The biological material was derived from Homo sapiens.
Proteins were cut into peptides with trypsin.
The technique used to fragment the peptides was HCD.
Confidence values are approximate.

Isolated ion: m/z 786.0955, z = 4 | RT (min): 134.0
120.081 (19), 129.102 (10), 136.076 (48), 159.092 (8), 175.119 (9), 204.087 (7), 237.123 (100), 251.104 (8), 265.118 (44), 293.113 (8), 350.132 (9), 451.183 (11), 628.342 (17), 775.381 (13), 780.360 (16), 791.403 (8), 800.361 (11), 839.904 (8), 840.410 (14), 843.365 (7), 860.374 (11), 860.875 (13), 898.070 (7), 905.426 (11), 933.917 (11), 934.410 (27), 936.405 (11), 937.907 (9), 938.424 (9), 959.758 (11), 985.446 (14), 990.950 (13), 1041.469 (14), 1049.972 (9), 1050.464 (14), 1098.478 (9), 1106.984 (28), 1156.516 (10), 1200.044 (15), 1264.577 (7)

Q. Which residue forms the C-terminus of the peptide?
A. Residue: arginine (R).

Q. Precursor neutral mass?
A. It is 3140.353 Da, since (m/z − 1.00728) × 4 gives that value.

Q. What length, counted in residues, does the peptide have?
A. It has 25 residues.

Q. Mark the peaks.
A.
175.119 y1+ +R
775.381 y12++
839.904 y13++ +E
905.426 y14++ +M
985.446 y15++ +C[Carbamidomethyl]
1049.972 y16++ +E
1106.984 y17++ +N
1156.516 y18++ +V
1200.044 y19++ +S
800.361 y19+++
1264.577 y20++ +E
843.365 y20+++
959.758 y23+++ +ADY
265.118 b2+ +TY
451.183 b4+ +AD
1041.469 y16-NH3++
1098.478 y17-NH3++
237.123 a2+
293.113 internal YE
350.132 internal YAD
136.076 imm. Y
840.410 y13++ isotope

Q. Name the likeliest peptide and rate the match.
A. TYADYESVNEC[Carbamidomethyl]MEGVC[Carbamidomethyl]KMYEEHLKR
ID confidence: almost certain, 99%

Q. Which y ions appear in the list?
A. y1, y12, y13, y14, y15, y16, y17, y18, y19, y20 and y23.

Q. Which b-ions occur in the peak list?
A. b2 and b4.